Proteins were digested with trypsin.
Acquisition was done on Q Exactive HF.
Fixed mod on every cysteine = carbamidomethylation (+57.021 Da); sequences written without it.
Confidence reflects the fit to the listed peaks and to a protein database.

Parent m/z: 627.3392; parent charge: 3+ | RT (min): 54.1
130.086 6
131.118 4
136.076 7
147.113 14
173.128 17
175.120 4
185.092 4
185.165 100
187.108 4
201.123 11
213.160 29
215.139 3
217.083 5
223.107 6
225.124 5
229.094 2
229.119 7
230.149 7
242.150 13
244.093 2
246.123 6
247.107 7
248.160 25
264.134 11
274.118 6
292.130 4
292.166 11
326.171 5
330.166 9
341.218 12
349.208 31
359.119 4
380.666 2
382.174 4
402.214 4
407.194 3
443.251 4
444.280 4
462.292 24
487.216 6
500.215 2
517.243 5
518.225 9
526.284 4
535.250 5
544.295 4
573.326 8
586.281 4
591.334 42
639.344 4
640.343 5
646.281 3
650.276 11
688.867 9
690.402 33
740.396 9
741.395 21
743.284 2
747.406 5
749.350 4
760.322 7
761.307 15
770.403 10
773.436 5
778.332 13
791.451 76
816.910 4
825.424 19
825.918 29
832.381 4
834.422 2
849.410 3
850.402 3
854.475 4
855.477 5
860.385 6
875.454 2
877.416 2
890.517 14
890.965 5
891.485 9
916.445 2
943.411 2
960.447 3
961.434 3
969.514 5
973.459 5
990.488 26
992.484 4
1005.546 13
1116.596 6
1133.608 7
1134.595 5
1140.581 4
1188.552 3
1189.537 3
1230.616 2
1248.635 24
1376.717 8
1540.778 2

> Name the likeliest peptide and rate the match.
VLQYKDQDVTVELTTK (confidence 0.99)

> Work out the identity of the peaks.
185.165  a2+
791.451  y7+
591.334  y5+
690.402  y6+
349.208  y3+
825.918  y14-NH3++
213.160  b2+
990.488  b8+
248.160  y2+
462.292  y4+
1248.635  y11+
825.424  y14-H2O++
173.128  internal VT-CO
890.517  y8+
147.113  y1+
242.150  internal LQ
1005.546  y9+
341.218  b3+
264.134  internal QY-CO
201.123  internal VT
292.166  internal YK
770.403  y13++
330.166  internal TVE
688.867  y12++
573.326  y5-H2O+
1376.717  y12+
1133.608  y10+
136.076  immonium Y
230.149  y2-H2O+
229.119  internal VE
487.216  internal KDQD
130.086  y1-NH3+
773.436  y7-H2O+
535.250  internal QYKD
890.965  y15++
747.406  b6+
973.459  b8-NH3+
443.251  internal TVEL
444.280  y4-H2O+
292.130  internal QY
359.119  internal DQD
407.194  internal YKD
215.139  internal LT
1230.616  y11-H2O+
875.454  b7+
244.093  internal DQ
834.422  y14++

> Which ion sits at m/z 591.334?
Ion: y5+. m/z: 591.334. Corresponds to the last 5 residues (ELTTK), charge 1+.